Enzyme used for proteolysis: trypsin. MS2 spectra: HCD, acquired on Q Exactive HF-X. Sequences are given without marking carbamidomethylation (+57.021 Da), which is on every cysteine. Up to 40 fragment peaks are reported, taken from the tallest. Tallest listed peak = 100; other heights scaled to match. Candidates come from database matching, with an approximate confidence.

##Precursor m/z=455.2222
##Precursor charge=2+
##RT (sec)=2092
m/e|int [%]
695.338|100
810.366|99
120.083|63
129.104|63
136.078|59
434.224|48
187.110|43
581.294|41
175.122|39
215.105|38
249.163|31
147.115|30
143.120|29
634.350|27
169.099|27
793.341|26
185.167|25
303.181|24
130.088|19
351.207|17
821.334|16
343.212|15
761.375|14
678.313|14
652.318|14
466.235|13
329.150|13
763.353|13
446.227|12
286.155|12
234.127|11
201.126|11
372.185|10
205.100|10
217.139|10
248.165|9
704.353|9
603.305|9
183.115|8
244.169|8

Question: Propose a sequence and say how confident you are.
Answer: VDNFMQR
Estimated confidence: near certain, 99%

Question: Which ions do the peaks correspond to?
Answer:
175.122 y1 +R
303.181 y2 +Q
434.224 y3 +M
581.294 y4 +F
695.338 y5 +N
810.366 y6 +D
215.105 b2 +VD
329.150 b3 +N
286.155 y2-NH3
678.313 y5-NH3
793.341 y6-NH3
187.110 a2
120.083 imm F

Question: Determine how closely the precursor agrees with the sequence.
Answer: Referenced to the computed m/z of 455.2160, the error is +13.6 ppm.

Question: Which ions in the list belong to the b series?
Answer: b2 and b3.

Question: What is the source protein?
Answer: ABC transporter permease (RAK27_07310, A0AAW9K214, Carnobacterium maltaromaticum), residues 162 to 168; it is shared, with other genes numbering 1.